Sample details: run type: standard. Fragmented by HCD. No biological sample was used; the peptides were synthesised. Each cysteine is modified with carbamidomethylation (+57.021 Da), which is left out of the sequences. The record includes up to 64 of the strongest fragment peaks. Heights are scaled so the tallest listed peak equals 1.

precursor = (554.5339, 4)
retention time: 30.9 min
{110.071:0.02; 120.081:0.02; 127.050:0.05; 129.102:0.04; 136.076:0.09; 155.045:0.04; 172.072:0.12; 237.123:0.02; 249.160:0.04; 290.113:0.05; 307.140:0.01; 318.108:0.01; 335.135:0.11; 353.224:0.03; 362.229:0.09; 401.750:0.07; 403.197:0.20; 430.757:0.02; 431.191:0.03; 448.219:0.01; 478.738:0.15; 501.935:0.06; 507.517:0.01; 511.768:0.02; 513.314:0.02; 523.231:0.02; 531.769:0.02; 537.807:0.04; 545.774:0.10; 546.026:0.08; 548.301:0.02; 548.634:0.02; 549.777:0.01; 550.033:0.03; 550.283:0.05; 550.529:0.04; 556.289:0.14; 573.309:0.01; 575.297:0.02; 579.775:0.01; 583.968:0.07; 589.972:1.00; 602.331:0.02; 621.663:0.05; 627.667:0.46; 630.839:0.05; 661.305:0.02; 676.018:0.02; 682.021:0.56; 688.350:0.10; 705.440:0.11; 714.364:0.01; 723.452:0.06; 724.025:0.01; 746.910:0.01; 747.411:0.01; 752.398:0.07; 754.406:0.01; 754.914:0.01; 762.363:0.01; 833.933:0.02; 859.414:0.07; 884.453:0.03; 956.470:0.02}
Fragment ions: y4 (513.314) | y6 +PI (723.452) | y6++ (362.229) | y7++ +H (430.757) | y9++ +VD (537.807) | y10++ +E (602.331) | y11++ +G (630.839) | y12++ +D (688.350) | y13++ +K (752.398) | y13+++ (501.935) | y14++ +Y (833.933) | y14+++ (556.289) | y15++ +T (884.453) | y15+++ (589.972) | y16+++ +I (627.667) | y17+++ +Y (682.021) | y17++++ (511.768) | b2 +GN (172.072) | b3 +Y (335.135) | b4 +I (448.219) | b2-NH3 (155.045) | b3-NH3 (318.108) | b4-NH3 (431.191) | a3 (307.140) | parent-H2O++++ (550.033) | imm. H (110.071) | imm. Y (136.076) | parent-H2O++++ 13C (550.283) | parent-H2O++++ 13C2 (550.529)
Proposed sequence: GNYITYKDGEVDHPIIQPR (very high)
Modifications: none | Calculated mass: 2214.1069 Da | Explained intensity: 70% | Residues the ladder does not order: G1-N2, V11-D12, P14-I15, I16-R19